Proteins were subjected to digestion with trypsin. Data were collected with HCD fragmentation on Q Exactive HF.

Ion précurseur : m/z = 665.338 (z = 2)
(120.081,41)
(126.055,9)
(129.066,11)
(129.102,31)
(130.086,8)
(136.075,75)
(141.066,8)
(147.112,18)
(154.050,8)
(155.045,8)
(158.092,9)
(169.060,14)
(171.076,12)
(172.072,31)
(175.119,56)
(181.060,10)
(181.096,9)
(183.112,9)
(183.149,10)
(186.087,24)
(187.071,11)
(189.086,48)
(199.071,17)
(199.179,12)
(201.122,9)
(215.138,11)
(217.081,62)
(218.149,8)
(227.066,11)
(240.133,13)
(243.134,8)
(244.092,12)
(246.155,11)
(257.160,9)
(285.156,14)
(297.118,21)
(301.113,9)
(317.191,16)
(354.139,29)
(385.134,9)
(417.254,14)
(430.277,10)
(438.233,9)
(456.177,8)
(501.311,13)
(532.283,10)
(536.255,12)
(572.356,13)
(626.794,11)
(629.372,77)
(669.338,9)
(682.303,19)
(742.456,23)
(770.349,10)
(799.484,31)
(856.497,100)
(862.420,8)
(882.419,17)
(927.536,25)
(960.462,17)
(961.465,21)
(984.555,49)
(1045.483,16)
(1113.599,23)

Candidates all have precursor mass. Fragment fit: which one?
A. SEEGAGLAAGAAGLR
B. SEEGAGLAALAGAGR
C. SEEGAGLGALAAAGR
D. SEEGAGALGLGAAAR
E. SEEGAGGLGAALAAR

SEEGAGGLGAALAAR (E). Matching b and y ions: 7 for A, 7 for B, 8 for C, 9 for D and 14 for E.

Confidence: very high
Explained peaks: 175.12 y1 +R, 246.16 y2 +A, 317.19 y3 +A, 430.28 y4 +L, 501.31 y5 +A, 572.36 y6 +A, 629.37 y7 +G, 742.46 y8 +L, 799.48 y9 +G, 856.50 y10 +G, 927.54 y11 +A, 984.56 y12 +G, 1113.60 y13 +E, 217.08 b2 +SE, 158.09 y1-NH3, 199.07 b2-H2O, 385.13 b4-H2O, 189.09 a2, 129.07 internal-GA, 169.06 internal-EG-H2O, 186.09 internal-GAG, 187.07 internal-EG, 285.16 internal-GGLG